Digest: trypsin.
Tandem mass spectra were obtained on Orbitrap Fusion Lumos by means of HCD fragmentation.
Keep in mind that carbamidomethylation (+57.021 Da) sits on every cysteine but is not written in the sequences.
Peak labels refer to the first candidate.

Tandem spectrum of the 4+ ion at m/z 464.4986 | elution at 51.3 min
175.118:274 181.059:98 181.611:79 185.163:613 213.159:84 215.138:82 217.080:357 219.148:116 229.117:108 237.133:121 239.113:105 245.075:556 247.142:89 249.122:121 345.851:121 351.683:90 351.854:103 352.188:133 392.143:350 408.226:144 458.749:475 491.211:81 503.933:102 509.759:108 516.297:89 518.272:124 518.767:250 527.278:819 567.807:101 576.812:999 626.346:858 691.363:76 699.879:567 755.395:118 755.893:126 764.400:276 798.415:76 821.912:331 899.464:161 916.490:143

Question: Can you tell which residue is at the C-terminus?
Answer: Arginine (R).

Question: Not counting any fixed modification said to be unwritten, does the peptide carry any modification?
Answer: Nope.

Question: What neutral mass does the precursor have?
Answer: 1853.965 Da; that is (m/z − 1.00728) times 4.

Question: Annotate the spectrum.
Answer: 175.118: y1 +R, 516.297: y4 +NAR, 351.683: y6++ +GE, 408.226: y7++ +L, 916.490: y8 +T, 458.749: y8++, 527.278: y9++ +H, 351.854: y9+++, 576.812: y10++ +V, 626.346: y11++ +V, 699.879: y12++ +F, 764.400: y13++ +E, 821.912: y14++ +D, 213.159: b2 +VL, 798.415: y7-NH3, 899.464: y8-NH3, 518.272: y9-H2O++, 518.767: y9-NH3++, 567.807: y10-H2O++, 691.363: y12-NH3++, 755.395: y13-H2O++, 755.893: y13-NH3++, 185.163: a2, 215.138: int(TL), 217.080: int(DE-CO), 219.148: int(FV-CO), 229.117: int(LD), 237.133: int(VH), 239.113: int(HT), 245.075: int(DE), 247.142: int(FV), 392.143: int(DEF), 491.211: int(DEFV), 352.188: y9+++ M+1

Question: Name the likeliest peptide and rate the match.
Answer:
1. VLDEFVVHTLGENARR (prob. 0.99)

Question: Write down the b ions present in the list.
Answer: b2.

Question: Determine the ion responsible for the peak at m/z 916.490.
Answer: At m/z 916.490 the ion is y8, which denotes the last 8 residues (TLGENARR), charge 1+.